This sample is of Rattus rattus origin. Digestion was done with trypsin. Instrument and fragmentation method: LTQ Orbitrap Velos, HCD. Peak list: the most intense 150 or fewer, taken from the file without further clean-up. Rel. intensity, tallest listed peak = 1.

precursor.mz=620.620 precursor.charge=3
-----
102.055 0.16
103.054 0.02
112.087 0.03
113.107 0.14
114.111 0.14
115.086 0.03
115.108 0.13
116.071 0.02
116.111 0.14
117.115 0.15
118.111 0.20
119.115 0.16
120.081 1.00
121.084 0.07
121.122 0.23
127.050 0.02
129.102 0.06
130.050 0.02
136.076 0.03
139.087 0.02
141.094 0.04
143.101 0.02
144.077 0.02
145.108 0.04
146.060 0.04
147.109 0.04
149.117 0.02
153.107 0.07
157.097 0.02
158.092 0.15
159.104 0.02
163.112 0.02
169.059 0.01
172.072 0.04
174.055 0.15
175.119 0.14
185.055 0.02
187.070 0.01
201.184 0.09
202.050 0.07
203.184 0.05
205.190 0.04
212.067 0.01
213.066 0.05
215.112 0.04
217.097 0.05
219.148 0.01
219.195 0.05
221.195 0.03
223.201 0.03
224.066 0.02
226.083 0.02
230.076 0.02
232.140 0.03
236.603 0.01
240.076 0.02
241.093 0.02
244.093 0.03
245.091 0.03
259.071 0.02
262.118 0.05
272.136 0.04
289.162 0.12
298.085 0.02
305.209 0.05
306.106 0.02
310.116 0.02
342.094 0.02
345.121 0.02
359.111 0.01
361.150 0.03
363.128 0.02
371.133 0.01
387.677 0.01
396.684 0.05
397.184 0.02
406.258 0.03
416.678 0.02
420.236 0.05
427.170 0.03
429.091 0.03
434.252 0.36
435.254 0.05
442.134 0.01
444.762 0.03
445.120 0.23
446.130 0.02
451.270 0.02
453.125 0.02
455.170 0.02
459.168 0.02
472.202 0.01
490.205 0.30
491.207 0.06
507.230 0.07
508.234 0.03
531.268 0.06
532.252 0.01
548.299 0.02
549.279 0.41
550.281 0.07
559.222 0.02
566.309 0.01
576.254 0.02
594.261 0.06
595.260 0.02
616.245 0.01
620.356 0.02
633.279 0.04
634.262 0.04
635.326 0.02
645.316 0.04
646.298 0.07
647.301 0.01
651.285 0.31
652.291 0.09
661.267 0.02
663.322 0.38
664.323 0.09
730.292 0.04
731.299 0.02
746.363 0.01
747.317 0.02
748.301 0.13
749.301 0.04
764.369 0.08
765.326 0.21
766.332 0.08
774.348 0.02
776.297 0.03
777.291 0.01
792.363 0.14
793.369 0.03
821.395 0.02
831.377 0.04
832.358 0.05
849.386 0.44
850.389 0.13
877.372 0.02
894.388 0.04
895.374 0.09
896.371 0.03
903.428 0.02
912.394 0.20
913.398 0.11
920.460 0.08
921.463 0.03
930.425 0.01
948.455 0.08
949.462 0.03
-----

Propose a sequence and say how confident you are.
1) (+304.21)-EDNEGVFNGSW(+31.99)GGR: fairly confident, 90%

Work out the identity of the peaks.
E immonium at 102.055; R-NH3 immonium at 112.087; tag reporter at 113.107; tag reporter at 114.111; tag reporter at 115.108; tag reporter at 116.111; tag reporter at 117.115; tag reporter at 118.111; tag reporter at 119.115; tag reporter at 121.122; internal-GV-CO at 129.102; internal-NG-CO at 144.077; internal-GV at 157.097; y1-NH3 at 158.092; internal-EG-H2O at 169.059; internal-NG at 172.072; y1 at 175.119; internal-EG at 187.070; y2-NH3 at 215.112; internal-NE-H2O at 226.083; internal-DN at 230.076; y2 at 232.140; internal-NE at 244.093; internal-FN at 262.118; y3-NH3 at 272.136; y3 at 289.162; cleaved tag at 305.209; internal-SW(+31.99) at 306.106; internal-GSW(+31.99)-H2O at 345.121; internal-GSW(+31.99) at 363.128; a1 at 406.258; b1 at 434.252; b1 iso1 at 435.254; y4-NH3 at 490.205; y4-NH3 iso1 at 491.207; y4 at 507.230; y4 iso1 at 508.234; b2-H2O at 531.268; b2 at 549.279; b2 iso1 at 550.281; y5-H2O at 576.254; y5 at 594.261; y5 iso1 at 595.260; y6-H2O at 633.279; y6-NH3 at 634.262; a3 at 635.326; b3-H2O at 645.316; b3-NH3 at 646.298; b3-NH3 iso1 at 647.301; y6 at 651.285; y6 iso1 at 652.291; b3 at 663.322; b3 iso1 at 664.323; y7-H2O at 747.317; y7-NH3 at 748.301; y7-NH3 iso1 at 749.301; a4 at 764.369; y7 at 765.326; y7 iso1 at 766.332; b4-H2O at 774.348; b4 at 792.363; b4 iso1 at 793.369; a5 at 821.395; b5-H2O at 831.377; b5-NH3 at 832.358; b5 at 849.386; b5 iso1 at 850.389; y8-H2O at 894.388; y8-NH3 at 895.374; y8-NH3 iso1 at 896.371; y8 at 912.394; y8 iso1 at 913.398; a6 at 920.460; a6 iso1 at 921.463; parent^2+ at 930.425; b6 at 948.455; b6 iso1 at 949.462

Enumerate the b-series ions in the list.
b1, b2, b3, b4, b5 and b6.

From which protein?
Alpha-aminoadipic semialdehyde dehydrogenase (Aldh7a1, Q64057, Rattus norvegicus), residues 49 to 62.

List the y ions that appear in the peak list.
y1, y2, y3, y4, y5, y6, y7 and y8.

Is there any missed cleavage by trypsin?
No missed cleavages.